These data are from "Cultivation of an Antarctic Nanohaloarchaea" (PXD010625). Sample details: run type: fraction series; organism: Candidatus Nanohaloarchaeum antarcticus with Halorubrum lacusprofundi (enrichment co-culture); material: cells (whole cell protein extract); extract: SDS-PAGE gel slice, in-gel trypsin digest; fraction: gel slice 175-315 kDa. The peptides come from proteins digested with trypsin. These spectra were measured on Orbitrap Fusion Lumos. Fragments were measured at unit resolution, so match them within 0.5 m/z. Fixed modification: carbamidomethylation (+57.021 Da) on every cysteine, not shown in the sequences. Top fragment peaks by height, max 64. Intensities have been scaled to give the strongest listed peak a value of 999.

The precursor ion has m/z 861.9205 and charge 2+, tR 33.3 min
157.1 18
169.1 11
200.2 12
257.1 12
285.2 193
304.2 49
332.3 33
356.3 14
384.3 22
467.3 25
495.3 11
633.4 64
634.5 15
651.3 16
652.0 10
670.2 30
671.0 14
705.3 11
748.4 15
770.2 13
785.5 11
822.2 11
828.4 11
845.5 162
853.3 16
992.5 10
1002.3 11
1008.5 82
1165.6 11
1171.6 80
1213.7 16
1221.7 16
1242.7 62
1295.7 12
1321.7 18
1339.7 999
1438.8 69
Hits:
- GVQVPAYYPDLTDER, secure, 99%
Modifications: none; Chemical formula: C77H115N19O26; Calculated mass: 1721.8261 Da; Precursor mass error: +0.2 ppm; Matched intensity: 85%; Bonds covered: 9 of 14
Identified fragments: 1339.7 [y11]; 285.2 [b3]; 845.5 [y7]; 1008.5 [y8]; 1171.6 [y9]; 1438.8 [y12]; 633.4 [y5]; 1242.7 [y10]; 304.2 [y2]; 670.2 [y11++]; 384.3 [b4]; 1321.7 [y11-H2O]; 748.4 [y6]; 634.5 [y5 iso1]